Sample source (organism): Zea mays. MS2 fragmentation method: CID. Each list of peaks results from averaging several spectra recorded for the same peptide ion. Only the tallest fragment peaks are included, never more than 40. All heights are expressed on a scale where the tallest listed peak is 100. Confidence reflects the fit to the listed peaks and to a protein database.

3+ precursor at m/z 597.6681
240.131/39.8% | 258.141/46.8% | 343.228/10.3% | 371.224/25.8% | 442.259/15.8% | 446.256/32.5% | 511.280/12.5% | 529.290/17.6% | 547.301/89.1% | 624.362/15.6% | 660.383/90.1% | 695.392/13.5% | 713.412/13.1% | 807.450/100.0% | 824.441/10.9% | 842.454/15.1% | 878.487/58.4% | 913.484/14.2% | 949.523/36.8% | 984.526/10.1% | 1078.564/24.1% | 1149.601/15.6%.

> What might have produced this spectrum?
#1 GSLLASLAEAAFLTGLEK (0.99)

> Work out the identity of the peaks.
b3-H2O 240.131, b3 258.141, a4 343.228, b4 371.224, b5 442.259, y4 446.256, b6-H2O 511.280, b6 529.290, y5 547.301, b7-H2O 624.362, y6 660.383, b8 713.412, y7 807.450, b9-H2O 824.441, b9 842.454, y8 878.487, b10 913.484, y9 949.523, b11 984.526, y10 1078.564, y11 1149.601

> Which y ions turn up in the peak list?
y4, y5, y6, y7, y8, y9, y10 and y11.

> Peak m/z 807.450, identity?
Peak at m/z 807.450, assigned y7: the last 7 residues (FLTGLEK), charge 1+.